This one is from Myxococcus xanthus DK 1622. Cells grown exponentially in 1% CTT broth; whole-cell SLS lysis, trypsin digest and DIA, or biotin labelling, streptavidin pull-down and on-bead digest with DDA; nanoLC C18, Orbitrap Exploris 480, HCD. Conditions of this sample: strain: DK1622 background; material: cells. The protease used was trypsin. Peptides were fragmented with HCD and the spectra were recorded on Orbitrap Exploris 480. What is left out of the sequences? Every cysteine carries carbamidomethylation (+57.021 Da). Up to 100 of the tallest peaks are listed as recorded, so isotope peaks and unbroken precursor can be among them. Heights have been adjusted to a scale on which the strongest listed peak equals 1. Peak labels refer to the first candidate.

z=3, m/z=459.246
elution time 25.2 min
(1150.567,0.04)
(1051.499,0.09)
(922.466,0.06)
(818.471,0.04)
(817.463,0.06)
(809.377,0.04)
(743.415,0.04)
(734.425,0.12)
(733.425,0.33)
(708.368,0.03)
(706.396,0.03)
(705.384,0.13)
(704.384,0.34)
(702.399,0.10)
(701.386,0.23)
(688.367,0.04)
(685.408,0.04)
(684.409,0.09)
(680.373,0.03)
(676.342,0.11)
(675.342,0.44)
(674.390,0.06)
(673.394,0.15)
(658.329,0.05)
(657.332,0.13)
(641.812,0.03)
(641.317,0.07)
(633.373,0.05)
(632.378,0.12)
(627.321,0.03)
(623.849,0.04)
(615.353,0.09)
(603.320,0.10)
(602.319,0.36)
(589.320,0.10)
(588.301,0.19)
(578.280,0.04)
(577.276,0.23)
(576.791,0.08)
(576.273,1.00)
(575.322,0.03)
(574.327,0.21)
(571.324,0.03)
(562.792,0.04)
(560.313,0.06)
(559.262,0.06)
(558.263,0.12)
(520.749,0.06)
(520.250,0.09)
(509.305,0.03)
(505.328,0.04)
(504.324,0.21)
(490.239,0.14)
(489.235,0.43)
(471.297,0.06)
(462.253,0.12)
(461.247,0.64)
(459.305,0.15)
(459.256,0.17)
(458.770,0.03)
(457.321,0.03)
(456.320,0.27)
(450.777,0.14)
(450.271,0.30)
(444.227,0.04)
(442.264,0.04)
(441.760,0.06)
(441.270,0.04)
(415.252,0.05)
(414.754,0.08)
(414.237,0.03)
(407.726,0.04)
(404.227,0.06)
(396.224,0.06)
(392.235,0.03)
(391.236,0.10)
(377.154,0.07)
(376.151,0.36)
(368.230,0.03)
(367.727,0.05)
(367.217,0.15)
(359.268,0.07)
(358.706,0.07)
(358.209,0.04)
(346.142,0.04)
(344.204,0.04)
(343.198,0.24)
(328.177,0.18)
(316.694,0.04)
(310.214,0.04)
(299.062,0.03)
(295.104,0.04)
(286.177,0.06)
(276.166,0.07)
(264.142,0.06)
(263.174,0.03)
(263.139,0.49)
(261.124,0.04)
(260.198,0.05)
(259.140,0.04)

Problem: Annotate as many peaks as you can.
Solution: y2-NH3 (259.140); y2 (276.166); int. PYD (376.151); int. PYD iso1 (377.154); y3 (404.227); y4 (461.247); y4 iso1 (462.253); b4 (489.235); b4 iso1 (490.239); y5-H2O (558.263); y5-H2O iso1 (559.262); a5 (574.327); y5 (576.273); y5 iso1 (577.276); y5 iso2 (578.280); int. PYDLV (588.301); b5 (602.319); b5 iso1 (603.320); y6-H2O (657.332); y6-H2O iso1 (658.329); a6 (673.394); y6 (675.342); y6 iso1 (676.342); parent++ (688.367); b6 (701.386)

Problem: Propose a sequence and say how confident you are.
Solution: LPYDLVVDGQTR [0.99]

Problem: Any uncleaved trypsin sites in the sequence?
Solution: Zero missed sites.

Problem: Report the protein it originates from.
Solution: Peptidase, U32 family (MXAN_5839, Q1D047), residues 201 to 212.